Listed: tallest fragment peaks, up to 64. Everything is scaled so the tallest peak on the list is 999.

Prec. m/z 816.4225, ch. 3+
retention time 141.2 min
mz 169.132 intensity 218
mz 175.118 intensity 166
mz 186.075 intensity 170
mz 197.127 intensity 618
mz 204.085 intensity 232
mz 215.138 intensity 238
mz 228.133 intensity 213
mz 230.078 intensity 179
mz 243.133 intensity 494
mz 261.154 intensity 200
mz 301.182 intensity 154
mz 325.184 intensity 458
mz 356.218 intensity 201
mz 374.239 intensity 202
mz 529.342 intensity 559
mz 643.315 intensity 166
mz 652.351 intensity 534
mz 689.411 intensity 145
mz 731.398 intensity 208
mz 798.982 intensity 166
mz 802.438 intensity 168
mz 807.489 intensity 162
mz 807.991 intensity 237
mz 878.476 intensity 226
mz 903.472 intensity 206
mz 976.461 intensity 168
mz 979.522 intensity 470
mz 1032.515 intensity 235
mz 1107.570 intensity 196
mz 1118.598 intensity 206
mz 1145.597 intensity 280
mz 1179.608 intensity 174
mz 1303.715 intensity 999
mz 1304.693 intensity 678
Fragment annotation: 261.154 [y2 +NK]; 374.239 [y3 +L]; 903.472 [y8]; 1032.515 [y9 +E]; 1145.597 [y10 +L]; 215.138 [b2 +LT]; 976.461 [b9]; 197.127 [b2-H2O]; 325.184 [b3-H2O]
Ranked matches: {"LTQTSSTEQLNVLETEAEVLNK": "90%"}
Molecular formula: C103H175N27O41
Theoretical neutral mass: 2446.2439 Da
Precursor mass error: +0.7 ppm
Backbone bonds with an ion: 7 of 21
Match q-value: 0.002
Source protein: WD repeat-containing protein 44 (WDR44, H9ZAC9)
Location: 157-178
Stretches of unproven order: L1-T2, Q3-Q9, L10-V12, T15-V19, N21-K22

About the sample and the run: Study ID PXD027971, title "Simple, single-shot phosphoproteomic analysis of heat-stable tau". The study covers Macaca mulatta and Rattus norvegicus. The sample: material: dorsolateral prefrontal cortex; time: 28.6 years of age; age group: aged; extract: heat-stable fraction, total lysate (unenriched). Protease for the digest: trypsin. These spectra were measured on Q Exactive.